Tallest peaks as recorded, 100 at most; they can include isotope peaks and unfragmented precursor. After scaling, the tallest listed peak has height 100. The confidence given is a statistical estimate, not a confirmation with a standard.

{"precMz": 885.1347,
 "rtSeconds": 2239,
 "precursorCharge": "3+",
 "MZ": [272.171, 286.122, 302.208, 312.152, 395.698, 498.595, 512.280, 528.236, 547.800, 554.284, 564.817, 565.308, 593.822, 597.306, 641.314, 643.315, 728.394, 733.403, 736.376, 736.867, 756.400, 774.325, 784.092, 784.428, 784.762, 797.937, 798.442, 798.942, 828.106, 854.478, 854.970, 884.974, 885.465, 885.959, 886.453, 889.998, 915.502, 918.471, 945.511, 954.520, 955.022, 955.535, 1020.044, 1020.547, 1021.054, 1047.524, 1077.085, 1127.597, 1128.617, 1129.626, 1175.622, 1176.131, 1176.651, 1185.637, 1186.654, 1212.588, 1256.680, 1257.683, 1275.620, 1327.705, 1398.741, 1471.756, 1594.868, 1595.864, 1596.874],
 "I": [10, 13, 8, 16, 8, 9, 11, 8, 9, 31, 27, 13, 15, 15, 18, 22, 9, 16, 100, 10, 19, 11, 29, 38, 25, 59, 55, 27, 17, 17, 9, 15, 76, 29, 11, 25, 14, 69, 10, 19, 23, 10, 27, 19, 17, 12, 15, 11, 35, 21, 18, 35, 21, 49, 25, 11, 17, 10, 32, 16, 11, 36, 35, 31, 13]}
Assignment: ATMPTLMEALPVAAAGPANLDAFKPR
Confidence in the match: 99%
Mods: none | Formula: C118H193N31O34S2 | Share of listed intensity explained: 53% | Cleavages seen: 13 of 25 | From protein: Putative glutamine amidotransferase domain-containing protein (MXAN_5863, Q1D023) | Species: Myxococcus xanthus | Measured neutral mass: 2652.382 Da | Order not fixed by the main ion series: A1-M3, P4-L6, P11-V12, P17-L20, D21-K24, P25-R26
What each peak is: y16++ at 797.937, y16++ isotope at 798.442, y11+ at 1185.637, y23+++ isotope at 784.428, y10+ at 1128.617, y23++ isotope at 1176.131, y16+ at 1594.868, y16+ isotope at 1595.864, y23+++ at 784.092, y10++ at 564.817, y16++ 2nd isotope at 798.942, y20++ at 1020.044, y23+++ 2nd isotope at 784.762, y18++ at 889.998, y19++ isotope at 955.022, PTLMEA internal at 643.315, y10+ isotope at 1129.626, y19++ at 954.520, y20++ isotope at 1020.547, y23++ at 1175.622, y17++ at 854.478, y12+ at 1256.680, y20++ 2nd isotope at 1021.054, y13+ at 1327.705, y6+ at 733.403, b6-H2O+ at 597.306, y16+ 2nd isotope at 1596.874, b3-H2O+ at 286.122, y14+ at 1398.741, y19-H2O++ at 945.511, y12+ isotope at 1257.683, y2+ at 272.171

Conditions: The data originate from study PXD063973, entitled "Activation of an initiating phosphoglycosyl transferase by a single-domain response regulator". Source organism: Myxococcus xanthus DK 1622. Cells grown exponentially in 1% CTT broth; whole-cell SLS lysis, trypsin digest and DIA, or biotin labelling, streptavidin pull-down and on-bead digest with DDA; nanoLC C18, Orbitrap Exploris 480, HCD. Recorded for this sample: strain: DK1622 background; material: cells. Proteins were subjected to digestion with trypsin. MS/MS on Orbitrap Exploris 480, fragmentation by HCD.